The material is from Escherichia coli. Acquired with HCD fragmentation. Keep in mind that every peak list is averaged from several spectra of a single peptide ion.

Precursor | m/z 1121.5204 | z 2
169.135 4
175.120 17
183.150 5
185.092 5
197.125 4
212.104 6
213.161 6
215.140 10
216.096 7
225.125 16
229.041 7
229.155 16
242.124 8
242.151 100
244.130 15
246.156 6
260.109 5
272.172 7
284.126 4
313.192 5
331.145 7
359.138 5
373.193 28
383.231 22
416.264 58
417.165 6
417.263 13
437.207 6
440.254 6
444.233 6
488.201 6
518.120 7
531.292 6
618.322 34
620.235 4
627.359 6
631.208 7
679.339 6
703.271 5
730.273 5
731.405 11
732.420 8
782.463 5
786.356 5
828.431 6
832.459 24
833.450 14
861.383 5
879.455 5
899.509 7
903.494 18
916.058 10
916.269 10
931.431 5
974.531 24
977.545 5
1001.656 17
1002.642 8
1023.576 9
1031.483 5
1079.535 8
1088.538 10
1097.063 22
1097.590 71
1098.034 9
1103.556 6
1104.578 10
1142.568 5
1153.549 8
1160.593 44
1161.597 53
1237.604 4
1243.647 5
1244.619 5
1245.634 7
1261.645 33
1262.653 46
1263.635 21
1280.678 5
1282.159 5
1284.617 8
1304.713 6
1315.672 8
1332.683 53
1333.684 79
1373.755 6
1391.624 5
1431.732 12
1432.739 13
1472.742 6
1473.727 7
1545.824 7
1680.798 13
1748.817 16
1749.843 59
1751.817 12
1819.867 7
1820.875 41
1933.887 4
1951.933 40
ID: IQMACCLM(ox)ATGEAATISDGLAR (99%)
Chemical formula: C90H156N26O32S4; Calculated mass: 2241.0262 Da; Share of listed intensity explained: 49%; Bonds covered: 15 of 21; Residues the ladder does not order: I1-Q2, C5-M8, G11-E12, G19-L20
Ion assignments:
- 242.151: b2
- 1333.684: y14 iso1
- 416.264: y4
- 1332.683: y14
- 1161.597: y12 iso1
- 1262.653: y13 iso1
- 1160.593: y12
- 618.322: y6
- 1261.645: y13
- 373.193: b3
- 974.531: y10
- 832.459: y8
- 903.494: y9
- 175.120: y1
- 225.125: b2-NH3
- 244.130: int(AAT)
- 833.450: y8 iso1
- 417.263: y4 iso1
- 731.405: y7
- 732.420: y7 iso1
- 1245.634: y13-NH3 iso1
- 331.145: int(QMA)
- 531.292: y5
- 444.233: b4
- 246.156: y2
- 1244.619: y13-NH3
- 1243.647: y13-H2O